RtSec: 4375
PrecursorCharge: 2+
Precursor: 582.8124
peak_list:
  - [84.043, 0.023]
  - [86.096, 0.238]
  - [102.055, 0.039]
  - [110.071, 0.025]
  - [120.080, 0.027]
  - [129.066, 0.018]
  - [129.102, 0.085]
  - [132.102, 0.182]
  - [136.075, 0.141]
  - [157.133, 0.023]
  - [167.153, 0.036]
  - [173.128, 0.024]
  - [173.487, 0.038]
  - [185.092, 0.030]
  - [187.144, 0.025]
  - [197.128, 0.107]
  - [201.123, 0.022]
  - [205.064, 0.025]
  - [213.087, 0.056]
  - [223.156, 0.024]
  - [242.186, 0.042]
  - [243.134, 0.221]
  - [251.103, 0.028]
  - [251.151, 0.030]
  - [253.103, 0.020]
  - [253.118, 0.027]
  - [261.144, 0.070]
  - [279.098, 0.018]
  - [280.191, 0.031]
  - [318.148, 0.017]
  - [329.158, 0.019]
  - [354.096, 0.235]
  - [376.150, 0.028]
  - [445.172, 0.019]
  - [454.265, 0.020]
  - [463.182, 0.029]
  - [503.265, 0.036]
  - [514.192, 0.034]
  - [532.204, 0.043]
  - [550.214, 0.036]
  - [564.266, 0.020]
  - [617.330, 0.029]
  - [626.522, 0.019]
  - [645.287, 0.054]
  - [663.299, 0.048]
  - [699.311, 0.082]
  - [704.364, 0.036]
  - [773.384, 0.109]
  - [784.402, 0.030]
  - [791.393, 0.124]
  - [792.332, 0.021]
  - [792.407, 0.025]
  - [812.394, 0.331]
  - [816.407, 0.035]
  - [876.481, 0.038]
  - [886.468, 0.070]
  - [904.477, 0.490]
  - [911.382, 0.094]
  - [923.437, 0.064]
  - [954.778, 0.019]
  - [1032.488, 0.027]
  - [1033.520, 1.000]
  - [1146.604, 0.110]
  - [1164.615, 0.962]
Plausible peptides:
1) KLPDYSSIEI (firm, 99%)
Formula: C53H85N11O18
Calculated mass: 1163.6074 Da
Precursor error: +2.4 ppm
Protein: E3 ubiquitin-protein ligase TRIP12 (TRIP12, Q14669)
Precursor neutral mass: 1163.610 Da
What each peak is: Imm-E-18 84.043, Imm-L/I 86.096, Imm-E 102.055, y(1) 132.102, Imm-Y 136.075, internal-SI-28 173.128, internal-PD-28 185.092, internal-SI 201.123, internal-PD 213.087, b(2) 242.186, y(2)-18 243.134, internal-YS 251.103, y(2) 261.144, internal-DY 279.098, internal-PDY 376.150, b(4) 454.265, internal-PDYS 463.182, internal-PDYSS 550.214, b(5) 617.330, internal-PDYSSI 663.299, b(6) 704.364, b(7)-18 773.384, b(7) 791.393, a(8) 876.481, b(8)-18 886.468, b(8) 904.477, y(8) 923.437, b(9) 1033.520, precursor 1164.615

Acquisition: This one is from Homo sapiens. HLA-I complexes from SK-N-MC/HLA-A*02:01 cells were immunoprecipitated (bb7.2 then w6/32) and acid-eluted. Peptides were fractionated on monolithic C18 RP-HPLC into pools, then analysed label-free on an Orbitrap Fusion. Experimental condition: run type: fraction series; strain: SK-N-MC expressing HLA-A*02:01; material: cells; health: Ewing sarcoma; treatment: untreated; extract: HLA class I peptides (bb7.2 immunoprecipitation); fraction: 3. Enzyme: none (no digestion step). The data come from Orbitrap Fusion.